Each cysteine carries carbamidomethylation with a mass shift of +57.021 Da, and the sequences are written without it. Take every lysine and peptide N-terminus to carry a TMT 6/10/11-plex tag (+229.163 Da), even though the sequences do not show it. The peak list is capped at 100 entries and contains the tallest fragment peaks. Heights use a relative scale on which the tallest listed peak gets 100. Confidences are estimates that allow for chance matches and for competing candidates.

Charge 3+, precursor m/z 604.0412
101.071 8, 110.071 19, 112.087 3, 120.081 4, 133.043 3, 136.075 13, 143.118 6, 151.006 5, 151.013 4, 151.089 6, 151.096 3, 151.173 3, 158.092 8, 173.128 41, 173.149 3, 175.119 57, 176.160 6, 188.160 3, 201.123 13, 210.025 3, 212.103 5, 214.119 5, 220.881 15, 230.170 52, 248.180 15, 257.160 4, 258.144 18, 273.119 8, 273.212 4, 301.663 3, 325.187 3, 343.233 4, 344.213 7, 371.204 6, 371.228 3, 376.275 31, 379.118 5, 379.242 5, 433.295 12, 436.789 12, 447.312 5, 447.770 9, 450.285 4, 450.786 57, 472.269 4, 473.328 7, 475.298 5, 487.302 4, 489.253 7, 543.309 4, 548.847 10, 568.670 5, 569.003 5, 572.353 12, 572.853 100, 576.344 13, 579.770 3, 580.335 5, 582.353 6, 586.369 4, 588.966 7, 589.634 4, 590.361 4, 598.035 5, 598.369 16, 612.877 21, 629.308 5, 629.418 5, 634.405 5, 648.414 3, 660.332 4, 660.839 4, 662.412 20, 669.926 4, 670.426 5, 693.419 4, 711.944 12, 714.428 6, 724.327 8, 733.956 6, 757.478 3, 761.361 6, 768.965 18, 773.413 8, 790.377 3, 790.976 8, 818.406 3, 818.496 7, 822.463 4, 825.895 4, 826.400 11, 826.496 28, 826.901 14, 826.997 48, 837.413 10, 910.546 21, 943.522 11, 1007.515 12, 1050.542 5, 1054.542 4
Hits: {"NQAKPVQVVNVR": "99%"}
Modified residues: only the fixed ones; Chemical formula: C74[13C]8H142N22[15N]2O21; Monoisotopic mass: 1809.0990 Da; Error: +1.5 ppm; Measured neutral mass: 1809.102 Da
Annotated peaks: Q immonium 101.07, R-NH3 immonium 112.09, y1-NH3+ 158.09, y1+ 175.12, whole tag 230.17, y2-NH3+ 257.16, internal PVQ 325.19, b1+ 344.21, y3-NH3+ 371.20, b4++ 450.79, b2+ 472.27, y4+ 487.30, b3+ 543.31, b6++ 548.85, y5+ 586.37, precursor-H2O+++ 598.04, precursor-NH3+++ 598.37, b7++ 612.88, y9++ 634.41, b8++ 662.41, y10++ 669.93, y10++ isotope 670.43, b9++ 711.94, y6+ 714.43, y11++ 733.96, b10++ 768.97, b11++ 818.50, y8+ 910.55

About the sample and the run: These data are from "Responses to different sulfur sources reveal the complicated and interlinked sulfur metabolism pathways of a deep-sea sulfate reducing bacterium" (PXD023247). Origin (species): Oceanidesulfovibrio marinus. Sample details: run type: fraction series; strain: CS1; material: cells. Protease for the digest: trypsin. Acquisition: HCD on Q Exactive Plus.